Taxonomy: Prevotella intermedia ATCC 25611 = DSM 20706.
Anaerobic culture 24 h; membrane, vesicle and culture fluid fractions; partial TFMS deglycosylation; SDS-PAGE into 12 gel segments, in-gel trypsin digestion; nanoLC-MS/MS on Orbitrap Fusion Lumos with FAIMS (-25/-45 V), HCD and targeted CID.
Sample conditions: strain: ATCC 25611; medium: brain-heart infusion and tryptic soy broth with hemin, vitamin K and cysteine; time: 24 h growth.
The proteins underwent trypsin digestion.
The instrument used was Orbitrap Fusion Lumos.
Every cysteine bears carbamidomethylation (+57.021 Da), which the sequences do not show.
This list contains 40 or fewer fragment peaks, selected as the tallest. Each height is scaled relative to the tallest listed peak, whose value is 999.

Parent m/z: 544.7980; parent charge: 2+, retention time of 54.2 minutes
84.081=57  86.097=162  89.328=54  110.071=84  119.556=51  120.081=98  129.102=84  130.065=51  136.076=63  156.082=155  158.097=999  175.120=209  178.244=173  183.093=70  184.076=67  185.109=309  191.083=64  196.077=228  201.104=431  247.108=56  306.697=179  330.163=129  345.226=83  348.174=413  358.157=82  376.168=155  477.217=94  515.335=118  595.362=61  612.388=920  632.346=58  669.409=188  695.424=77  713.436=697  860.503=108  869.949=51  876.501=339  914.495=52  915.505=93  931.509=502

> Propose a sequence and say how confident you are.
(ac)-WFTPGLGLR
ID confidence: fairly confident, 85%

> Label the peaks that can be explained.
86.10 (imm(L/I)), 120.08 (imm(F)), 175.12 (y1+), 201.10 (a1+), 306.70 (y6++), 345.23 (y3+), 348.17 (a2+), 358.16 (b2-H2O+), 376.17 (b2+), 477.22 (b3+), 515.34 (y5+), 595.36 (y6-NH3+), 612.39 (y6+), 695.42 (y7-H2O+), 713.44 (y7+), 860.50 (y8+)

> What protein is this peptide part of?
Major outer membrane protein OmpA (PI172_0587, A0AAD1F6L6), residues 88 to 96; number of other genes with the same peptide: 12.